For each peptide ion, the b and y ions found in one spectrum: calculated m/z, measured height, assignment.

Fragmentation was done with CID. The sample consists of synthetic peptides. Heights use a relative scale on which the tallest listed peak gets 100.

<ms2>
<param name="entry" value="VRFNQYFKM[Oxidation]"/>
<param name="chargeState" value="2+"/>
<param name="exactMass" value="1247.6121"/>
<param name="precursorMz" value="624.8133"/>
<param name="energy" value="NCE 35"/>
<mz>256.177 259.148 294.148 323.177 403.245 404.709 441.217 478.243 497.229 517.288 542.290 575.279 604.280 645.347 732.339 808.410 846.381 955.478 993.450 1083.573 1149.551</mz>
<i>2 1 14 1 1 2 12 2 1 6 5 4 8 18 1 45 1 100 5 36 1</i>
<annotation>"b2" "b4^2" "y2" "b5^2" "b3" "b6^2" "y3" "b7^2" "y7^2" "b4" "b8^2" "y8^2" "y4" "b5" "y5" "b6" "y6" "b7" "y7" "b8" "y8"</annotation>
</ms2>

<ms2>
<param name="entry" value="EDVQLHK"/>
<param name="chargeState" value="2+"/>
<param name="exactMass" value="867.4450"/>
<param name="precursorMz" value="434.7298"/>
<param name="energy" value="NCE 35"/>
<mz>147.113 245.077 263.161 284.172 312.695 344.145 370.208 397.256 472.204 525.314 585.288 624.383 722.347 739.410</mz>
<i>35 25 13 58 100 10 48 58 11 49 11 60 61 7</i>
<annotation>"y1" "b2" "y4^2" "y2" "y5^2" "b3" "y6^2" "y3" "b4" "y4" "b5" "y5" "b6" "y6"</annotation>
</ms2>

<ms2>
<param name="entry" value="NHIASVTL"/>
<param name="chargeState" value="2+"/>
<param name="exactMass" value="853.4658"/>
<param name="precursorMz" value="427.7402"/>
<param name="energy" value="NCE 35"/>
<mz>132.102 233.150 252.109 262.135 332.218 362.193 365.193 370.719 419.250 436.230 490.287 523.262 603.371 622.331 723.378 740.430</mz>
<i>19 56 2 1 5 49 2 3 38 6 1 7 1 53 100 1</i>
<annotation>"y1" "y2" "b2" "b5^2" "y3" "b7^2" "b3" "y7^2" "y4" "b4" "y5" "b5" "y6" "b6" "b7" "y7"</annotation>
</ms2>

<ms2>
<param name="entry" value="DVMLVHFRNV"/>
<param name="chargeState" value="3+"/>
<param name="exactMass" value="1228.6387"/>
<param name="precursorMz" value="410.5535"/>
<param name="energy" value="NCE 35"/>
<mz>118.086 215.103 232.129 268.153 336.682 346.143 348.181 386.217 388.230 442.759 459.227 499.766 508.279 535.299 556.787 557.813 558.296 672.358 695.354 771.426</mz>
<i>1 13 1 1 1 2 1 4 1 10 1 1 100 1 1 1 1 1 1 1</i>
<annotation>"y1" "b2" "y2" "y4^2" "y5^2" "b3" "b6^2" "y6^2" "y3" "y7^2" "b4" "b8^2" "y8^2" "y4" "b9^2" "y9^2" "b5" "y5" "b6" "y6"</annotation>
</ms2>

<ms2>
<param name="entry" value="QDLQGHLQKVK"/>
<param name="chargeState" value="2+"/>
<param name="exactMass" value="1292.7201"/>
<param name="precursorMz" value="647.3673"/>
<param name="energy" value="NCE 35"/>
<mz>244.093 246.181 308.213 340.162 357.177 374.276 405.253 460.733 469.283 485.235 502.335 524.780 525.825 542.257 574.315 583.338 615.419 679.316 752.478 792.400 809.499 920.458 937.558 1048.553 1050.642 1147.622 1165.669</mz>
<i>3 6 1 4 7 7 1 3 4 5 8 8 100 2 23 16 32 4 6 7 28 11 7 4 6 6 2</i>
<annotation>"b2" "y2" "y5^2" "b6^2" "b3" "y3" "y7^2" "b8^2" "y8^2" "b4" "y4" "b9^2" "y9^2" "b5" "b10^2" "y10^2" "y5" "b6" "y6" "b7" "y7" "b8" "y8" "b9" "y9" "b10" "y10"</annotation>
</ms2>